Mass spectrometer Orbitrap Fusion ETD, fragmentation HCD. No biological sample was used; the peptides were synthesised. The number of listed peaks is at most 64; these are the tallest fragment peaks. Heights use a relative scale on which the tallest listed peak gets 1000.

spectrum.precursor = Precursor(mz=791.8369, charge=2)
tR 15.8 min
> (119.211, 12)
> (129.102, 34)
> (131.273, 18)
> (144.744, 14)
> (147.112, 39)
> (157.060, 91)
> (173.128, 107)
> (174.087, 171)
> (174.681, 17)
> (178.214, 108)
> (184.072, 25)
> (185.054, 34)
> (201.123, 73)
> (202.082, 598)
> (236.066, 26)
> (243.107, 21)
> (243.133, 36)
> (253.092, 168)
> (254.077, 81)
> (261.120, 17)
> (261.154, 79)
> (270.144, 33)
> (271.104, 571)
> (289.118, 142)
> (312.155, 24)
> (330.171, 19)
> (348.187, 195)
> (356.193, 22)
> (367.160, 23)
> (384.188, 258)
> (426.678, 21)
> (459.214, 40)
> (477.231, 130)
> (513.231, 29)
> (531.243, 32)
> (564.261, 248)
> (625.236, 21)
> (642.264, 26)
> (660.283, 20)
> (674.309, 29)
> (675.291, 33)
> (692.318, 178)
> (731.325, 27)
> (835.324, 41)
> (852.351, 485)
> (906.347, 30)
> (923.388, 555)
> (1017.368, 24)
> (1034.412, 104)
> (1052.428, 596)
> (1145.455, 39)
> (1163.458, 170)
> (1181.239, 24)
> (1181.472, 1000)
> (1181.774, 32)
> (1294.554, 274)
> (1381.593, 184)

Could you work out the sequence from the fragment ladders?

From precursor m/z 791.8369 and charge 2+, the neutral mass comes to 1581.659 Da.

The y-ion series, read from the C-terminus, with a start of 19.018 (water plus a proton):
y1 147.112: +128.094 = K
y2 261.154: +114.042 = N
y3 348.187: +87.033 = S
y4 477.231: +129.044 = E
y5 564.261: +87.030 = S
y6 692.318: +128.057 = Q
y7 852.351: +160.033 = C(+57.02)
y8 923.388: +71.037 = A
y9 1052.428: +129.040 = E
y10 1181.472: +129.044 = E
y11 1294.554: +113.082 = L/I
y12 1381.593: +87.039 = S
Remaining mass between the last y ion and MH+: 201.07 = perhaps N + S (order unknown)

In the b series, reading runs from the N-terminus and begins at a proton (1.007):
b2 202.082: +201.075 = perhaps N + S (order unknown)
b3 289.118: +87.036 = S
b5 531.243: +242.125 = perhaps E + L/I, or K + N (order unknown)
b6 660.283: +129.040 = E
b7 731.325: +71.042 = A

From these steps alone: [201.075 Da]SLEEAC(cam)QSESNK. Any L could be I.

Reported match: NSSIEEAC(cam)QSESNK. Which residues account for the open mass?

- NS: calculated 201.075, observed 201.075
Whole peptide: calculated 1581.658 Da, measured 1581.659.

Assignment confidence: 99%
Fragment annotation: {"y1": 147.11, "y2": 261.15, "y3": 348.19, "y4": 477.23, "y5": 564.26, "y6": 692.32, "y7": 852.35, "y7 2+": 426.68, "y8": 923.39, "y9": 1052.43, "y10": 1181.47, "y11": 1294.55, "y12": 1381.59, "b2": 202.08, "b3": 289.12, "b5": 531.24, "b6": 660.28, "b7": 731.33, "y1-H2O": 129.10, "y4-H2O": 459.21, "y6-H2O": 674.31, "y6-NH3": 675.29, "y7-NH3": 835.32, "y9-H2O": 1034.41, "y10-H2O": 1163.46, "b2-H2O": 184.07, "b2-NH3": 185.05, "b3-H2O": 271.10, "b4-H2O": 384.19, "b5-H2O": 513.23, "b6-H2O": 642.26, "a2": 174.09, "a3": 261.12, "internal-SI-CO": 173.13, "internal-SI": 201.12, "internal-IE": 243.13, "internal-SIE-H2O": 312.16, "internal-SIE": 330.17}